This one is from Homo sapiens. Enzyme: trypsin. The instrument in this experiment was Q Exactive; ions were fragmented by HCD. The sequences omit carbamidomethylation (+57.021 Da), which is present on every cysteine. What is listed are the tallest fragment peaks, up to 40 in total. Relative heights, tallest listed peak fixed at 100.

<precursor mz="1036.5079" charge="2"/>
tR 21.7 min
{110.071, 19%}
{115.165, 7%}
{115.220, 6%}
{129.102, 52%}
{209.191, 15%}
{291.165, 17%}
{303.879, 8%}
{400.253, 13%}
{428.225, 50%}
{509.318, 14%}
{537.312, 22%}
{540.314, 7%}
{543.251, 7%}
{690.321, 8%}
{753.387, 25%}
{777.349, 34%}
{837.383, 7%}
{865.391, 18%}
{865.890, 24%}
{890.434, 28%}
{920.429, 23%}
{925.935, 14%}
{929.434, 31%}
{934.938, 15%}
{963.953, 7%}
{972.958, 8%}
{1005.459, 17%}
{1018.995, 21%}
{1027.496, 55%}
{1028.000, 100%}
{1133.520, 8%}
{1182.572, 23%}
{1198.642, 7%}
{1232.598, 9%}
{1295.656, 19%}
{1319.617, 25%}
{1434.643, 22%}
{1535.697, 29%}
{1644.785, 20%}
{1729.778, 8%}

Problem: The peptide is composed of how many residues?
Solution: 19 residues long.

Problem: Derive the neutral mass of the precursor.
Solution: The calculation (m/z − 1.00728) × 2 returns 2071.001 Da.

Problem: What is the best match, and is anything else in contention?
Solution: TLKGHTDSVQDISFDHSGK [almost certain, 99%]

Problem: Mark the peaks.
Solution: imm(H) (110.07); y1-H2O (129.10); y3 (291.17); b4 (400.25); y4 (428.23); a5 (509.32); b5 (537.31); y5 (543.25); y6 (690.32); b7 (753.39); y7 (777.35); y16^2+ (865.39); y16^2+ isotope (865.89); y8 (890.43); y17-H2O^2+ (920.43); b17-H2O^2+ (925.94); y17^2+ (929.43); b17^2+ (934.94); y9 (1005.46); p-H2O^2+ (1027.50); p-NH3^2+ (1028.00); y10 (1133.52); b11 (1182.57); y11 (1232.60); b12 (1295.66); y12 (1319.62); y13 (1434.64); y14 (1535.70); b15 (1644.79); y16 (1729.78)

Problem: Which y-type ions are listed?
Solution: y3, y4, y5, y6, y7, y8, y9, y10, y11, y12, y13, y14, y16 and y17.

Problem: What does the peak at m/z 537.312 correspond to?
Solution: m/z: 537.312 | Ion: b5 | Description: the first 5 residues (TLKGH), charge 1+

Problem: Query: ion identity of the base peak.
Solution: That peak, m/z 1028.000, is p-NH3^2+: the whole peptide after loss of ammonia.

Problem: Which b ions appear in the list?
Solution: b4, b5, b7, b11, b12, b15 and b17.